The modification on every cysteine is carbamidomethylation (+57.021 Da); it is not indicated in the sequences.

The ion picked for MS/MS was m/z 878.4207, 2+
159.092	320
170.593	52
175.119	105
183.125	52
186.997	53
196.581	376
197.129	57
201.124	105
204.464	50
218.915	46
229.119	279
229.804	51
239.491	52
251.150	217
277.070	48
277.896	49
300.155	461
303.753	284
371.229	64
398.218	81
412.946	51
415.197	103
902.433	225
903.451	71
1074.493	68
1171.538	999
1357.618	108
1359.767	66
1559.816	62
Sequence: LDAVWPGDTSYTQFR
ID confidence: almost certain, 99%
Not ruled out: none
Mods: none; Chemical formula: C80H114N20O25; Calculated mass: 1754.8264 Da; Explained intensity: 59%; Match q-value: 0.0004; Species: Equus caballus; Neutral mass: 1754.827 Da; Order taken from the database: L1-D2, G7-D8, T9-F14
Fragment matches:
159.092	320 "Imm-W"
170.593	52 "?"
175.119	105 "y1"
183.125	52 "?"
186.997	53 "?"
196.581	376 "?"
197.129	57 "?"
201.124	105 "a2"
204.464	50 "?"
218.915	46 "?"
229.119	279 "b2"
229.804	51 "?"
239.491	52 "?"
251.150	217 "?"
277.070	48 "?"
277.896	49 "?"
300.155	461 "b3"
303.753	284 "?"
371.229	64 "?"
398.218	81 "?"
412.946	51 "?"
415.197	103 "?"
902.433	225 "y7"
903.451	71 "?"
1074.493	68 "y9"
1171.538	999 "y10"
1357.618	108 "y11"
1359.767	66 "?"
1559.816	62 "?"

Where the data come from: In terms of species, the sample is from Equus caballus. Conditions of this sample: material: dental pulp of cheek tooth; extract: guanidine hydrochloride extract. Cleaved with trypsin. Mass spectrometer: Q Exactive HF.